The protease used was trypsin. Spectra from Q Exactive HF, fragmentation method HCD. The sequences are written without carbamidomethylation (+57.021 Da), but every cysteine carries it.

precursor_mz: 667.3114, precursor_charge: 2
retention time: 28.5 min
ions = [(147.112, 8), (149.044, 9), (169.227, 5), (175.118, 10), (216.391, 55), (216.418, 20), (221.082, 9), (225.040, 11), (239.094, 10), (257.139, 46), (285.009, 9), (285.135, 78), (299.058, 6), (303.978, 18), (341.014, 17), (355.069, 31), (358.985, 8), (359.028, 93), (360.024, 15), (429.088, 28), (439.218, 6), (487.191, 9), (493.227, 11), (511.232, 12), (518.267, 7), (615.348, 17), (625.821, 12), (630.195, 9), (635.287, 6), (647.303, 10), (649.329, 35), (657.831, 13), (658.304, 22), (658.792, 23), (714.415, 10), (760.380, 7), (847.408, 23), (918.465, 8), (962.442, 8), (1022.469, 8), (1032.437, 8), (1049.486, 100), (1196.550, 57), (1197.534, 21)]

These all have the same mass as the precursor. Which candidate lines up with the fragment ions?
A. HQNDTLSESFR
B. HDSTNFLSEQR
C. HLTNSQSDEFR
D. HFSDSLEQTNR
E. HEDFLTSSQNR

HFSDSLEQTNR, option D. Compare the matched b and y ions: 2 for A, 2 for B, 2 for C, 9 for D and 2 for E.

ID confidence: high
Fragment assignments: 175.12 y1 | 257.14 a2 | 285.14 b2 | 487.19 b4 | 518.27 y4 | 647.30 y5 | 658.30 precursor-H2O²⁺ | 658.79 precursor-NH3²⁺ | 760.38 y6 | 962.44 y8 | 1049.49 y9 | 1196.55 y10